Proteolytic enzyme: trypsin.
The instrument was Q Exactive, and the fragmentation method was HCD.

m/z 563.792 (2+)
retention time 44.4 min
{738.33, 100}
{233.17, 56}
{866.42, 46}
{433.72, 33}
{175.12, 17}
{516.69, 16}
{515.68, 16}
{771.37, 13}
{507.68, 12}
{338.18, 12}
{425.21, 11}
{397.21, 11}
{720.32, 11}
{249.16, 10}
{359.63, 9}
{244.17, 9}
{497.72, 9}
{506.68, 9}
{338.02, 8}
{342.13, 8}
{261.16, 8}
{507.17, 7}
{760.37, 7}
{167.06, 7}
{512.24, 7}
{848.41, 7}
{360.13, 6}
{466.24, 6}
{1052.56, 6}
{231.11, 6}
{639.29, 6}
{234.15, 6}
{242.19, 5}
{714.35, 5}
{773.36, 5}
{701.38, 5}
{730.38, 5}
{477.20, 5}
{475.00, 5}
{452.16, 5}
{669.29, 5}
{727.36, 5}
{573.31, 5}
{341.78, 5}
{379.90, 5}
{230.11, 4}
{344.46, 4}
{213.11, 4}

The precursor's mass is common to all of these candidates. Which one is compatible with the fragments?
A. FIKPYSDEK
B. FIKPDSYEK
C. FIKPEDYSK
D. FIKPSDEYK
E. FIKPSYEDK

Option C. Matches (b and y ions) = 4 for A, 4 for B, 8 for C, 4 for D and 4 for E.

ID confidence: 0.99
Fragment matches:
738.33 → y6
233.17 → a2
866.42 → y7
433.72 → y7 2+
425.21 → y7-NH3 2+
397.21 → y3
720.32 → y6-H2O
342.13 → PED internal
261.16 → b2
512.24 → y4
848.41 → y7-H2O
234.15 → y2
242.19 → IK internal
730.38 → b6